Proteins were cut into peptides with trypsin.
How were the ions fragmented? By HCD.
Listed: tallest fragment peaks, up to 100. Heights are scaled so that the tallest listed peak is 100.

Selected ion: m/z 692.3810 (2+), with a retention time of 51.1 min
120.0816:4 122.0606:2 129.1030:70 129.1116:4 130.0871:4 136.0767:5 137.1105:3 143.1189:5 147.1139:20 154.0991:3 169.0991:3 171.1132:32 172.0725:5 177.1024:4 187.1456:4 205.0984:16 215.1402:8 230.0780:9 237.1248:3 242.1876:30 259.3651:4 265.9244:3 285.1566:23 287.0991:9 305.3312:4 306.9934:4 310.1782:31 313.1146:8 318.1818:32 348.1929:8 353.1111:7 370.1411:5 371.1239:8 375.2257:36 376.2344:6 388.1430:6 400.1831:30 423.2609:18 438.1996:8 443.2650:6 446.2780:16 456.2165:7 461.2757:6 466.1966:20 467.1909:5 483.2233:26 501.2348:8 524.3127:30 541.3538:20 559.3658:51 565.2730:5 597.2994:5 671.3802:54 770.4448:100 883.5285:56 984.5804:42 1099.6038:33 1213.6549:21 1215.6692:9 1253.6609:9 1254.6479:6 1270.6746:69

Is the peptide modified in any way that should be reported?
No.

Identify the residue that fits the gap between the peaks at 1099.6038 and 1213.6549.
A difference of 114.0511 is observed; it matches asparagine (N), residue mass 114.0429.

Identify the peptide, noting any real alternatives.
  IGNDTIVFTLYK	0.99

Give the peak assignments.
y1+: 147.1139
y2+: 310.1782
y3+: 423.2609
y4+: 524.3127
y5+: 671.3802
y6+: 770.4448
y7+: 883.5285
y8+: 984.5804
y9+: 1099.6038
y10+: 1213.6549
y11+: 1270.6746
b2+: 171.1132
b3+: 285.1566
b4+: 400.1831
b5+: 501.2348
y1-H2O+: 129.1030
y1-NH3+: 130.0871
y11-NH3+: 1253.6609
b5-H2O+: 483.2233
b6-NH3+: 597.2994
a2+: 143.1189
int GN: 172.0725
int TI-CO: 187.1456
int TI: 215.1402
int ND: 230.0780
int GND: 287.0991
int VFT: 348.1929
int TIVF: 461.2757
immonium F: 120.0816
immonium Y: 136.0767

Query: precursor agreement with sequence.
The error is +2.1 ppm relative to the theoretical m/z of 692.3796.

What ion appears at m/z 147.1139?
The signal at m/z 147.1139 corresponds to y1+, namely the last residue (K), charge 1+.